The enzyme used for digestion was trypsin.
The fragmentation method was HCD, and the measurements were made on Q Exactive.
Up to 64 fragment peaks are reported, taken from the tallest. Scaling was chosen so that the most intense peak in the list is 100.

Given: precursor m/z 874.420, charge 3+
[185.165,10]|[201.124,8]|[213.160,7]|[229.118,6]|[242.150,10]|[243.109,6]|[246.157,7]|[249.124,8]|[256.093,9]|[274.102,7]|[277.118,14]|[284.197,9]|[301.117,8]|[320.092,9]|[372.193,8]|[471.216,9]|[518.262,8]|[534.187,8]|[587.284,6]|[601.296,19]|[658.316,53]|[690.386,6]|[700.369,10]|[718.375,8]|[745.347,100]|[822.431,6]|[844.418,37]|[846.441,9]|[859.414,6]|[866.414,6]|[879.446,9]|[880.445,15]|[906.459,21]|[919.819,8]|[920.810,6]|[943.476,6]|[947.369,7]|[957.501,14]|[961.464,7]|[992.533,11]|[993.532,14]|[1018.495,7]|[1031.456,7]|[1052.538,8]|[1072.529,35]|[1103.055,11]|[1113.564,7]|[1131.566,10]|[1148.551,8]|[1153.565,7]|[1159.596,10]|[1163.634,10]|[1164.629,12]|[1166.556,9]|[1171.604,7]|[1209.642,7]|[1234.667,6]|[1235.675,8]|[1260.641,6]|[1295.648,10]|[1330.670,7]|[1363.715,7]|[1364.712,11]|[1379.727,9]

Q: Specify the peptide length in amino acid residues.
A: 24 amino acid residues.

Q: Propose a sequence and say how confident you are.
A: EFLQSIQDGLGM(ox)DVDLVSGPEEAR - 99%

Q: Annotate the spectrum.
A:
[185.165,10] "internal LV-CO"|[201.124,8] "internal SI"|[213.160,7] "internal LV"|[229.118,6] "internal DL"|[242.150,10] "internal LQ"|[243.109,6] "n/a"|[246.157,7] "y2"|[249.124,8] "a2"|[256.093,9] "n/a"|[274.102,7] "n/a"|[277.118,14] "b2"|[284.197,9] "n/a"|[301.117,8] "internal QDG"|[320.092,9] "internal GM(ox)D"|[372.193,8] "b3-H2O"|[471.216,9] "n/a"|[518.262,8] "b4"|[534.187,8] "n/a"|[587.284,6] "b5-H2O"|[601.296,19] "y5"|[658.316,53] "y6"|[690.386,6] "a6"|[700.369,10] "b6-H2O"|[718.375,8] "b6"|[745.347,100] "y7"|[822.431,6] "n/a"|[844.418,37] "y8"|[846.441,9] "b7"|[859.414,6] "n/a"|[866.414,6] "n/a"|[879.446,9] "n/a"|[880.445,15] "n/a"|[906.459,21] "n/a"|[919.819,8] "n/a"|[920.810,6] "n/a"|[943.476,6] "n/a"|[947.369,7] "n/a"|[957.501,14] "y9"|[961.464,7] "b8"|[992.533,11] "n/a"|[993.532,14] "n/a"|[1018.495,7] "b9"|[1031.456,7] "n/a"|[1052.538,8] "n/a"|[1072.529,35] "y10"|[1103.055,11] "n/a"|[1113.564,7] "b10-H2O"|[1131.566,10] "b10"|[1148.551,8] "n/a"|[1153.565,7] "n/a"|[1159.596,10] "n/a"|[1163.634,10] "n/a"|[1164.629,12] "n/a"|[1166.556,9] "n/a"|[1171.604,7] "y11"|[1209.642,7] "n/a"|[1234.667,6] "n/a"|[1235.675,8] "n/a"|[1260.641,6] "n/a"|[1295.648,10] "n/a"|[1330.670,7] "n/a"|[1363.715,7] "n/a"|[1364.712,11] "n/a"|[1379.727,9] "n/a"

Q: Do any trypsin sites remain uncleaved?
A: There are none.

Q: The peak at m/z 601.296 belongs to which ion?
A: m/z 601.296 = y5; the last 5 residues (PEEAR), charge 1+.